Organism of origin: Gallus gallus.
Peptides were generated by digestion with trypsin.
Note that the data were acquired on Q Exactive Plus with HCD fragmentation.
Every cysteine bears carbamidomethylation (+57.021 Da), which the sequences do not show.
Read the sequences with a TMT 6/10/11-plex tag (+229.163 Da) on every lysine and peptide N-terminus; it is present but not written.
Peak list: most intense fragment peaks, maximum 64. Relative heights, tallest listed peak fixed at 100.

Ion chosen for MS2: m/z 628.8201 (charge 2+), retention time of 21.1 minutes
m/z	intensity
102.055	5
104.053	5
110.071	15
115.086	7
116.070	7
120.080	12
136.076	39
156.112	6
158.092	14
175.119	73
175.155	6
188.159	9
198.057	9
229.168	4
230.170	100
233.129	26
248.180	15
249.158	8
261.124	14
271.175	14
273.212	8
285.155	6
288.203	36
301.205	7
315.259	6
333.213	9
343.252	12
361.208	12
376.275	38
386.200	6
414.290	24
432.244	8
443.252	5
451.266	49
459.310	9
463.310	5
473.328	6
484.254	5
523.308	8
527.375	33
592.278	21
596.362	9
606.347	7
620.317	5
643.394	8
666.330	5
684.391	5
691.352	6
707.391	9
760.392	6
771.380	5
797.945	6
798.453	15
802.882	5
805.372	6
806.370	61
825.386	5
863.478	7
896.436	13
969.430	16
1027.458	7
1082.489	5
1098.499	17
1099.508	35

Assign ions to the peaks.
175.119 → y(1)
288.203 → y(2)
451.266 → y(3)
825.386 → y(6)
896.436 → y(7)
361.208 → b(1)
432.244 → b(2)
592.278 → b(3)
691.352 → b(4)
806.370 → b(5)
969.430 → b(6)
158.092 → y(1)-17
271.175 → y(2)-17
333.213 → a(1)
620.317 → parent-17^2+
104.053 → imm. M
136.076 → imm. Y
230.170 → tag ion

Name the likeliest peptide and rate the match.
MACVDYLR
Certainty: firm, 99%
Alternative assignments: none

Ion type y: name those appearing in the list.
y1, y2, y3, y6 and y7.

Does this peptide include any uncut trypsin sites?
No missed cleavages.

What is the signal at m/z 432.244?
The identity of the m/z 432.244 peak is b(2): the first 2 residues (MA), charge 1+.

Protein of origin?
OTU domain-containing protein 4 (OTUD4, A0A8V0XSK6), residues 68 to 75.